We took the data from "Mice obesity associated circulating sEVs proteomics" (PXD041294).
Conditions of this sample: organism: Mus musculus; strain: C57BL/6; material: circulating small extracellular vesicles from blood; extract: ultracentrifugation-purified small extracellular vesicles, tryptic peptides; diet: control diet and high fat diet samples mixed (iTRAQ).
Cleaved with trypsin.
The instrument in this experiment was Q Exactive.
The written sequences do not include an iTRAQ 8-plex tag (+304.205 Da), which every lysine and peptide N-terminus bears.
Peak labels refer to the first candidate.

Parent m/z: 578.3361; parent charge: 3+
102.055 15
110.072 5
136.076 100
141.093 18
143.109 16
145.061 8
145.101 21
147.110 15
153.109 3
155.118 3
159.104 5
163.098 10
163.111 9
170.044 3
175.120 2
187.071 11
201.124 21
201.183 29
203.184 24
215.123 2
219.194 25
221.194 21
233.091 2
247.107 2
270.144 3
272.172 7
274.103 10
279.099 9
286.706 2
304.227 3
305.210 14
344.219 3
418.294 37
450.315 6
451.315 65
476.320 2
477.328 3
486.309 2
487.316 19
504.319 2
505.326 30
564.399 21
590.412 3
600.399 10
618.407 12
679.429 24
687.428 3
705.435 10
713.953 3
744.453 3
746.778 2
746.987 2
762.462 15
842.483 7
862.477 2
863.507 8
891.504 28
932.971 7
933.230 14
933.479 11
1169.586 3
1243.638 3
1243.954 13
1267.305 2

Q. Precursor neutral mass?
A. 1731.986 Da; that is (m/z − 1.00728) times 3.

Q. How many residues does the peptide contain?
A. 10 amino acid residues.

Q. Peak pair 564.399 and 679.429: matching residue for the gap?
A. With a residue mass of 115.027, asparagine (N) with deamidation matches the gap of 115.030.

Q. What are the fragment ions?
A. 102.055 -> imm(E), 136.076 -> imm(Y), 145.061 -> internal SG, 187.071 -> internal GE, 201.124 -> internal SI, 274.103 -> internal SGE, 305.210 -> intact tag, 418.294 -> b1, 451.315 -> y1, 477.328 -> a2, 487.316 -> b2-H2O, 505.326 -> b2, 564.399 -> y2, 590.412 -> a3, 600.399 -> b3-H2O, 618.407 -> b3, 679.429 -> y3, 687.428 -> b4-H2O, 705.435 -> b4, 744.453 -> b5-H2O, 762.462 -> b5, 842.483 -> y4, 863.507 -> a6, 891.504 -> b6, 1169.586 -> b8

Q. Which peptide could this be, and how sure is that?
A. LSISGEYN[Deamidated]LK [very high]

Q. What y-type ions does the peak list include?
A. y1, y2, y3 and y4.

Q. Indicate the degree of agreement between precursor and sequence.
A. m/z calculated: 578.3362. Resulting error: -0.2 ppm.